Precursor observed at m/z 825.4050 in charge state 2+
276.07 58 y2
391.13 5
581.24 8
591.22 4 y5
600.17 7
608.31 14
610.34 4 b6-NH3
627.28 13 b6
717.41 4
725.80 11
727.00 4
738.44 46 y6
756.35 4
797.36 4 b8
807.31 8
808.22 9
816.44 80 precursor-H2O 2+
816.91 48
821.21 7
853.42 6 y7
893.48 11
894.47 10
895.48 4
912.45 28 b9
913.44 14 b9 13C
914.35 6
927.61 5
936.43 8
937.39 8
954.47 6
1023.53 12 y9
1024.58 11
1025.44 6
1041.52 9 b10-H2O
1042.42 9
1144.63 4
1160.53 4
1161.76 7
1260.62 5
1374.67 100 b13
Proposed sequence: STTEAHGIDFTVDTR 0.99
Precursor error: +15.9 ppm
Matched intensity: 62%
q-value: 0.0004
From protein: Cytoplasmic protein (dsmv_1995, S7TWT9)
Organism: Desulfococcus multivorans
Measured neutral mass: 1648.795 Da
Order not shown by the fragments: S1-H6, G7-I8, T11-D13, T14-R15

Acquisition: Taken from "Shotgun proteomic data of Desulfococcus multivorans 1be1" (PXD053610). The specimen is from Desulfococcus multivorans DSM 2059. The sample: strain: 1be1 (DSM 2059); material: cells; extract: whole-cell lysate, tryptic digest (soluble proteins, shotgun). Protein cleavage by trypsin. These spectra were measured on Bruker Daltonics amaZon series. Fragment tolerance: 0.5 m/z.